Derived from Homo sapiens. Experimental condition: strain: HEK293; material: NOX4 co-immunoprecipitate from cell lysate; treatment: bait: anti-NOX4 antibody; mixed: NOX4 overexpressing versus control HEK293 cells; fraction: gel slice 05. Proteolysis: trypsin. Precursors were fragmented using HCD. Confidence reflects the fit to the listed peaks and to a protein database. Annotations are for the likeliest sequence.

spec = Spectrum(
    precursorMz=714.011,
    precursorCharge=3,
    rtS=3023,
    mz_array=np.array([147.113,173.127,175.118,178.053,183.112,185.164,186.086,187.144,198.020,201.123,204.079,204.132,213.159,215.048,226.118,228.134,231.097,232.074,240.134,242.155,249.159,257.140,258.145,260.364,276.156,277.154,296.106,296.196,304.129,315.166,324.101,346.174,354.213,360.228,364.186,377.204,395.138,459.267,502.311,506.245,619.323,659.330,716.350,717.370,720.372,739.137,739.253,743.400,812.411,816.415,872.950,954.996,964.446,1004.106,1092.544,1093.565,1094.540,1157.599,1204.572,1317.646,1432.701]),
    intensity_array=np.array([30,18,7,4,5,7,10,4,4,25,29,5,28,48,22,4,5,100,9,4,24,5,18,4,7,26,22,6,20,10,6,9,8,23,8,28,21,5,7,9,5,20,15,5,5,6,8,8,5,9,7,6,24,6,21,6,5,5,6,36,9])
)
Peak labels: y1 (147.113), y2 (276.156), y3 (377.204), y4 (506.245), y5 (619.323), y6 (720.372), y8 (964.446), y9 (1092.544), y11 (1317.646), y11^2 (659.330), y12^2 (716.350), y14^2 (816.415), y15^2 (872.950), b2 (232.074), b3 (395.138), y2-H2O (258.145), a2 (204.079), int(LS-CO) (173.127), int(LS-H2O) (183.112), int(LS) (201.123), int(PQ) (226.118), int(IN) (228.134), int(ET) (231.097), int(YL-CO) (249.159), int(YL) (277.154), int(C[+57.0215]Y-CO) (296.106), int(SIN) (315.166), int(C[+57.0215]Y) (324.101), int(YLS-H2O) (346.174), int(PQK) (354.213), int(YLS) (364.186)
Proposed sequence: AC[+57.0215]YLSINPQKDETLETEK with an M+1 precursor [probable]
Chemical formula: C91H147N23O34S
Calculated monoisotopic mass: 2138.0202 Da
Organism: Homo sapiens
Measured neutral mass: 2139.011 Da (M+1 peak)
Residues whose order the peaks leave open: A1-C2, S5-I6, P8-Q9, D11-E12